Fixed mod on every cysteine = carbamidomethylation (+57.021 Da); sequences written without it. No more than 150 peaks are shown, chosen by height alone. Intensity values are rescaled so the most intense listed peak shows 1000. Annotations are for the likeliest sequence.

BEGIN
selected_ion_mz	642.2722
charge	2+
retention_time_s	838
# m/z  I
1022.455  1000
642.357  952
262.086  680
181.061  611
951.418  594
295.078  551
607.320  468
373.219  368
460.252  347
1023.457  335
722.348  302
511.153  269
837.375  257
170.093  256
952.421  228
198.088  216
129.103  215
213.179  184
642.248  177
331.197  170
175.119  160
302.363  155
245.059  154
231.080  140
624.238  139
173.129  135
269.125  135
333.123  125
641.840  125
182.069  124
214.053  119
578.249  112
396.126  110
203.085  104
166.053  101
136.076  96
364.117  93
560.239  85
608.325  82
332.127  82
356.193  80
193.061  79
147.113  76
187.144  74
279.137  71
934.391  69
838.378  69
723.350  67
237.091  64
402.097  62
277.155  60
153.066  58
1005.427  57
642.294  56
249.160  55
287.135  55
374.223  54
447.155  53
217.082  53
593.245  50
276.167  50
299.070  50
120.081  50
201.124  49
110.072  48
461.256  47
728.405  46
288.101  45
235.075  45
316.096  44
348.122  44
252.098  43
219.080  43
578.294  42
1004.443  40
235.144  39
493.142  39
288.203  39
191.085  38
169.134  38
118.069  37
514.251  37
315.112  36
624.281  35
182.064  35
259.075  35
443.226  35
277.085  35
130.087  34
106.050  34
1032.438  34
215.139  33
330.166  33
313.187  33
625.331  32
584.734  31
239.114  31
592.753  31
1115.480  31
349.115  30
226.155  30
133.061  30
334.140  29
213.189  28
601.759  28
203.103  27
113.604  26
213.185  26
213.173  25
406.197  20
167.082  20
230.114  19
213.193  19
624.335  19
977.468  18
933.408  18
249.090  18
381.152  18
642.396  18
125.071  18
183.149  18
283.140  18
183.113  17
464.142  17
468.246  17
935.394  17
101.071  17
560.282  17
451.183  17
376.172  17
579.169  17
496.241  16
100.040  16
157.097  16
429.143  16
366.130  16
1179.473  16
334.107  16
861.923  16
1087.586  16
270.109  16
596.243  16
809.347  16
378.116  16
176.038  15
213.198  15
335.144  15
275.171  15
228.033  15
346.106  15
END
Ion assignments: 120.081 [Imm-F] | 175.119 [y1] | 191.085 [M(ox)A-CO internal] | 198.088 [b2-CH4SO] | 219.080 [M(ox)A internal] | 245.059 [b2-NH3] | 262.086 [b2] | 269.125 [b3-CH4SO] | 276.167 [y2] | 315.112 [b3-H2O] | 316.096 [b3-NH3] | 333.123 [b3] | 356.193 [y3-NH3] | 373.219 [y3] | 374.223 [y3 isotope] | 443.226 [y4-NH3] | 460.252 [y4] | 461.256 [y4 isotope] | 607.320 [y5] | 608.325 [y5 isotope] | 722.348 [y6] | 723.350 [y6 isotope] | 837.375 [y7] | 838.378 [y7 isotope] | 933.408 [y8-H2O] | 934.391 [y8-NH3] | 935.394 [y8-NH3 isotope] | 951.418 [y8] | 952.421 [y8 isotope] | 1004.443 [y9-H2O] | 1005.427 [y9-NH3] | 1022.455 [y9] | 1023.457 [y9 isotope]
Candidate sequences:
  NM(ox)ANDDFSPTR - confident
Mods: oxidation on M2; Error: +3.9 ppm; Matched intensity: 44%; Backbone bonds with an ion: 9 of 10; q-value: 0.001; Observed mass: 1282.530 Da; Order taken from the database: N1-M2

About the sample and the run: The sample was taken from Legionella pneumophila. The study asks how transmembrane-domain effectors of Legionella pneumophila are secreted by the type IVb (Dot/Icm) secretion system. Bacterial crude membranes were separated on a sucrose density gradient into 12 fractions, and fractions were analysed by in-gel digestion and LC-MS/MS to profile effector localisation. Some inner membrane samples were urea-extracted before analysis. Peptides were produced with trypsin as the protease. Mass spectrometer Q Exactive, fragmentation HCD.